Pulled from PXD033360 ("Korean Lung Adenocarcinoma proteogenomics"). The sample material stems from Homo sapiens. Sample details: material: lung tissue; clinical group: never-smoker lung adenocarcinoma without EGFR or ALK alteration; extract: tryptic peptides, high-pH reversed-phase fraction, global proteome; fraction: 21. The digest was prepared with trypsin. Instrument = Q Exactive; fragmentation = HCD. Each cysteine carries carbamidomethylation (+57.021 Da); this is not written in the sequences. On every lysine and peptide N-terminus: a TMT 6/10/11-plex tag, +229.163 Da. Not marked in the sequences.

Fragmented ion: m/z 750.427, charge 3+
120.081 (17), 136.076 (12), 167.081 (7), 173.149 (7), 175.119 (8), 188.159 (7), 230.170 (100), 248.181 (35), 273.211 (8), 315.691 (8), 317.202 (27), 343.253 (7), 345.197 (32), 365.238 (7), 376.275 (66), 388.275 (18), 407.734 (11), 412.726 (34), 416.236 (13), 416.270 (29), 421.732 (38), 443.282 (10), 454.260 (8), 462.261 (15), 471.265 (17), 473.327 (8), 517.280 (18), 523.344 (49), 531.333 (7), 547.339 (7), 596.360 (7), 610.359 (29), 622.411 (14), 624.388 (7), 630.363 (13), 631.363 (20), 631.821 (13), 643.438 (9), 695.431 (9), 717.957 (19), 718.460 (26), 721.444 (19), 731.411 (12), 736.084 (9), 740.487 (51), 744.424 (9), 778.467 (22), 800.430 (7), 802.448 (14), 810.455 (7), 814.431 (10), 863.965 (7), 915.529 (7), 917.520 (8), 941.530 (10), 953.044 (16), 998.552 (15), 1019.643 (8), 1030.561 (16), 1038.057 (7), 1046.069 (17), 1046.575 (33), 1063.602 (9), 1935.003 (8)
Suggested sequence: DATLTALDRGQQQVFK
Posterior probability: 0.99
Modified residues: only the fixed ones
Chemical formula: C93[13C]8H167N25[15N]2O30
Bonds covered: 12 of 15
Source protein: Trifunctional enzyme subunit alpha, mitochondrial (HADHA, P40939)
Residues: 391-406
Protein's organism: Homo sapiens
Observed mass: 2248.259 Da
Order taken from the database: G10-Q13
Fragment assignments:
120.081 17 imm(F)
136.076 12 ?
167.081 7 ?
173.149 7 ?
175.119 8 ?
188.159 7 ?
230.170 100 cleaved tag
248.181 35 ?
273.211 8 ?
315.691 8 ?
317.202 27 a1
343.253 7 ?
345.197 32 b1
365.238 7 ?
376.275 66 y1
388.275 18 ?
407.734 11 ?
412.726 34 ?
416.236 13 b2
416.270 29 ?
421.732 38 ?
443.282 10 ?
454.260 8 ?
462.261 15 ?
471.265 17 ?
473.327 8 ?
517.280 18 b3
523.344 49 y2
531.333 7 ?
547.339 7 ?
596.360 7 ?
610.359 29 y8^2
622.411 14 y3
624.388 7 ?
630.363 13 b4
631.363 20 ?
631.821 13 ?
643.438 9 ?
695.431 9 ?
717.957 19 ?
718.460 26 ?
721.444 19 ?
731.411 12 b5
736.084 9 ?
740.487 51 ?
744.424 9 precursor-H2O^3
778.467 22 ?
800.430 7 ?
802.448 14 b6
810.455 7 y12^2
814.431 10 b13^2
863.965 7 b14^2
915.529 7 b7
917.520 8 y14^2
941.530 10 ?
953.044 16 y15^2
998.552 15 ?
1019.643 8 ?
1030.561 16 b8
1038.057 7 ?
1046.069 17 ?
1046.575 33 y7-NH3
1063.602 9 y7
1935.003 8 ?